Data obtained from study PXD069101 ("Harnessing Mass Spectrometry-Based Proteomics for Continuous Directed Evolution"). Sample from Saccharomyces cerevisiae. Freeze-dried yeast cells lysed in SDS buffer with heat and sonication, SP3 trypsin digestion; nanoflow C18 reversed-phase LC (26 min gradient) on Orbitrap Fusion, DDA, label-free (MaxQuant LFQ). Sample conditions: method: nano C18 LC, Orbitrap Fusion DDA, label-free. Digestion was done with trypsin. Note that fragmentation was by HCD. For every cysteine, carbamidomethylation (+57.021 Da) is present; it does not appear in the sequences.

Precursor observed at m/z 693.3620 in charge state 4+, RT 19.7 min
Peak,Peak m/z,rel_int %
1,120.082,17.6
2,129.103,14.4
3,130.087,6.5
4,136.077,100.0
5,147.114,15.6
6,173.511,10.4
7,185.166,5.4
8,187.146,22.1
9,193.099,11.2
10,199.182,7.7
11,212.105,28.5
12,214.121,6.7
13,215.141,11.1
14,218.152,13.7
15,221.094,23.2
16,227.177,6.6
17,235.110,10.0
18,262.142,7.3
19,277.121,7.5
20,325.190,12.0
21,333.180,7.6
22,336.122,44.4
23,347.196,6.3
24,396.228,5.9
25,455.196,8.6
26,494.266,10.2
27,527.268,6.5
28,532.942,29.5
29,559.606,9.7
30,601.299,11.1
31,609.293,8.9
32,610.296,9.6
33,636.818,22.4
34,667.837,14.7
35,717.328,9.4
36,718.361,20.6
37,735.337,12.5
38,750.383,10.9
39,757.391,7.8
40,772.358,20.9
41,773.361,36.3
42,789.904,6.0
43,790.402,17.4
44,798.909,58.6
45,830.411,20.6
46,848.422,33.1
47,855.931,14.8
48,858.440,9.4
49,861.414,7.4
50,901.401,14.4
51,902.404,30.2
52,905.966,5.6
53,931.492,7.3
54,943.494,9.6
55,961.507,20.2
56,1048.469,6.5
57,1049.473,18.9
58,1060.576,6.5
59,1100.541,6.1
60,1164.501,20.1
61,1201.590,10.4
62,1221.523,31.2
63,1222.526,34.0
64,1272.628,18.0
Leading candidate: EDNKFTILVNPNIATNQTSHSLADK, 99%
Formula: C119H192N34O42
Theoretical neutral mass: 2769.3933 Da
Bonds covered: 14 of 24
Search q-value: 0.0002
From protein: Carbamoyl phosphate synthase arginine-specific large chain (CPA2, P03965)
Residues: 60-84
Taxon: Saccharomyces cerevisiae
Residues the ladder does not order: E1-T6, N12-I13, N16-Q17, S19-L22
Ion assignments: y1 = 147.114, y2 = 262.142, y3 = 333.180, y7 = 757.391, y8 = 858.440, y10 = 1100.541, y11 = 1201.590, y11²⁺ = 601.299, y12 = 1272.628, y12²⁺ = 636.818, y14²⁺ = 750.383, y15²⁺ = 798.909, y15³⁺ = 532.942, y16²⁺ = 855.931, b6 = 735.337, b7 = 848.422, b8 = 961.507, b9 = 1060.576, y1-H2O = 129.103, y1-NH3 = 130.087, y15-H2O²⁺ = 789.904, y15-NH3²⁺ = 790.402, b4-H2O²⁺ = 235.110, b6-H2O = 717.328, b7-H2O = 830.411, b8-H2O = 943.494, internal PNI = 325.190, internal PNIA = 396.228, imm(F) = 120.082